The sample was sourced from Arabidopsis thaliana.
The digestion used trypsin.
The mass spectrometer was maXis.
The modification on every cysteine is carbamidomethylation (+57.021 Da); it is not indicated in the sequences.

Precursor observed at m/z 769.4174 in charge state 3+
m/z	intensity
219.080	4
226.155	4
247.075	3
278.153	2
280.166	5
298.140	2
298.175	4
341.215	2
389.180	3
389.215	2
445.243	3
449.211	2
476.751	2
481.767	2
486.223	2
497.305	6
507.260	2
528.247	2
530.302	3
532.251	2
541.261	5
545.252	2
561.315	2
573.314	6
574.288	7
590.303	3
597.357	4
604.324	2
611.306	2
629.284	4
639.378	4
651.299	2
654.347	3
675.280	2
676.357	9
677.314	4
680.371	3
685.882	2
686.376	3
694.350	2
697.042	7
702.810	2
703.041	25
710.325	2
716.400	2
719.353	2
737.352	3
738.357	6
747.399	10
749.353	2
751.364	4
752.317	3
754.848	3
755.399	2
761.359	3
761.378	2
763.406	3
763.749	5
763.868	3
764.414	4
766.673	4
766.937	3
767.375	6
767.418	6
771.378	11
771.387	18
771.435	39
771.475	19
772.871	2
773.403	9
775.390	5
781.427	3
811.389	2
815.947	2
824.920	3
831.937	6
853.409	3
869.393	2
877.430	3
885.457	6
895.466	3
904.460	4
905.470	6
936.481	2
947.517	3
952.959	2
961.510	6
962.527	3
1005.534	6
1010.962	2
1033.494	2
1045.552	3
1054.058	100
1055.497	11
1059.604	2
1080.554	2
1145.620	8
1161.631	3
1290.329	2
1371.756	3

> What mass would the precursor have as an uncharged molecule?
First m/z − 1.00728, then × 3: 2305.230 Da.

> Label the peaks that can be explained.
676.36 (y7), 747.40 (y8 +A), 947.52 (y10 +TV), 1145.62 (y12 +PT), 573.31 (y12^2), 685.88 (y14^2 +PK), 767.42 (y15^2 +Y), 831.94 (y16^2 +E), 905.47 (y17^2 +F), 1005.53 (y19^2 +SL), 1054.06 (y20^2 +P), 703.04 (y20^3), 497.31 (b5), 936.48 (b8 +FEY), 1161.63 (b10 +PK), 680.37 (b12^2 +PT), 815.95 (b15^2 +TVA), 1080.55 (b21^2), 1045.55 (y20-NH3^2), 280.17 (b3-NH3), 755.40 (b7-H2O), 771.44 (b14-H2O^2), 763.41 (p-H2O^3), 763.75 (p-NH3^3), 226.16 (internal KP), 298.18 (internal PSL), 389.22 (internal YPK), 445.24 (internal PSLF), 574.29 (internal PSLFE), 737.35 (internal PSLFEY)

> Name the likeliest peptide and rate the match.
AKPSLFEYPKPTTVATANTAAK
Estimated probability: 0.99
Also possible: none found